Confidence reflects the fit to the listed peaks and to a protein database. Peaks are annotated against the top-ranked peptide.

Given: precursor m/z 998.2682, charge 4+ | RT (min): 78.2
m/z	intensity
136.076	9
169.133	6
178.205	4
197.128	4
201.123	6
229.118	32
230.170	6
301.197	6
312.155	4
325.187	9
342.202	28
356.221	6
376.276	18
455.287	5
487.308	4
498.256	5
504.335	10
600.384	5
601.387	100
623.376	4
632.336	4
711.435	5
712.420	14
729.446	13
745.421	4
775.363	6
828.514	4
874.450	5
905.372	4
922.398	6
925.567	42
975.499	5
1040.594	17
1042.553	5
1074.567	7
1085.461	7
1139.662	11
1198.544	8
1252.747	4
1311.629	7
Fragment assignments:
136.076 → imm Y
169.133 → int. PV-CO
197.128 → int. PV
201.123 → a2
229.118 → b2
230.170 → intact tag
301.197 → y3^2+
312.155 → int. VDP
325.187 → int. PVQ
342.202 → b3
356.221 → int. ELL
376.276 → y1
455.287 → b4
487.308 → y2-NH3
498.256 → int. PALTD
504.335 → y2
601.387 → y3
623.376 → b6
711.435 → y4-H2O
712.420 → y4-NH3
729.446 → y4
828.514 → y5
925.567 → y6
1040.594 → y7
1139.662 → y8
1252.747 → y9
Top hit: VELLPALTDNYM(ox)YLIIDEDTQEAAIVDPVQPQK(tmt) (fairly confident, 90%)
Mass error: +0.1 ppm
Precursor neutral mass: 3989.044 Da
Order not fixed by the main ion series: V1-E2, P5-A6, L7-A24

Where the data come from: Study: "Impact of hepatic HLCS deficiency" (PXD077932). Sample source (organism): Mus musculus. Sample details: run type: fraction series; material: liver; genotype: Hlcs floxed; time: 24 h fasted; tmt mix: eGFP-injected control and iCre-injected Hlcs liver knockout; fraction: 15. Protease: trypsin. Acquired on Orbitrap Fusion Lumos with HCD.